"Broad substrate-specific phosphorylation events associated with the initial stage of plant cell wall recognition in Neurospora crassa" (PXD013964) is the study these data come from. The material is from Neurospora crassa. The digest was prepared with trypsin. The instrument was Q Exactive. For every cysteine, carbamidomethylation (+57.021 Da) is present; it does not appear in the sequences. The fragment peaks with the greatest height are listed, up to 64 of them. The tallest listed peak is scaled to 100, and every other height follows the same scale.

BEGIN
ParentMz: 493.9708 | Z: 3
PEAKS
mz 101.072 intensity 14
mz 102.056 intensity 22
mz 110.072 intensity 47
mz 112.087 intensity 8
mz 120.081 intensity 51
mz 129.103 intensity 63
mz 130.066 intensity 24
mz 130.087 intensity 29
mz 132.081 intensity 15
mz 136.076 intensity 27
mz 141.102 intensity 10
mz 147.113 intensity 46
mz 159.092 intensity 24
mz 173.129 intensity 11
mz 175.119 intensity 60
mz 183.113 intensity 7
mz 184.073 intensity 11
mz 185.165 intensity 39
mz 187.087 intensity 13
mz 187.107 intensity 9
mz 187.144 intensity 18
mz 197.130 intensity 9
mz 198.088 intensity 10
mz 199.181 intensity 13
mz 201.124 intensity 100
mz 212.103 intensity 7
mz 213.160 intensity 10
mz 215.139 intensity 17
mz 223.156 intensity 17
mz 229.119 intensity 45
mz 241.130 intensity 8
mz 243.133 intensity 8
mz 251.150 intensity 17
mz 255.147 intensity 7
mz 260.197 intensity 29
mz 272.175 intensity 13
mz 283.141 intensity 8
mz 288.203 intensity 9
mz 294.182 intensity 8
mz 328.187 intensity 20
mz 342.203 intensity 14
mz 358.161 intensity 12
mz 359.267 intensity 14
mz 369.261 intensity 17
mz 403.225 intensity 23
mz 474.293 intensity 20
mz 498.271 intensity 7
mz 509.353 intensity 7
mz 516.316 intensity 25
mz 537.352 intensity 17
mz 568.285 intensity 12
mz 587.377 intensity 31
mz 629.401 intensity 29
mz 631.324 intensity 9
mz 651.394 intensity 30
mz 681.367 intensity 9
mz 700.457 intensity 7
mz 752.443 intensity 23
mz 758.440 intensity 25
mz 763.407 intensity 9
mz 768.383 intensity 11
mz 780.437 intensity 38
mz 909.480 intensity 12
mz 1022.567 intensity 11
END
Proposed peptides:
- VIRPANELLDVIK, 0.99
PTMs: none; Elemental formula: C67H118N18O19; Theoretical neutral mass: 1478.8821 Da; Mass error: +5.7 ppm; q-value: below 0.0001; Protein match: BAR adaptor protein RVS167 (NCU04637, Q7S3B9); Position in protein: 128-140
What each peak is:
102.06	E immonium
112.09	R-NH3 immonium
129.10	y(1)-H2O
130.09	y(1)-NH3
147.11	y(1)
185.17	a(2)
213.16	b(2)
260.20	y(2)
283.14	int(PAN)
328.19	int(LDV)
342.20	int(LLD)
359.27	y(3)
369.26	b(3)
474.29	y(4)
509.35	a(5)
537.35	b(5)
587.38	y(5)
651.39	b(6)
700.46	y(6)
752.44	a(7)
763.41	b(7)-NH3
780.44	b(7)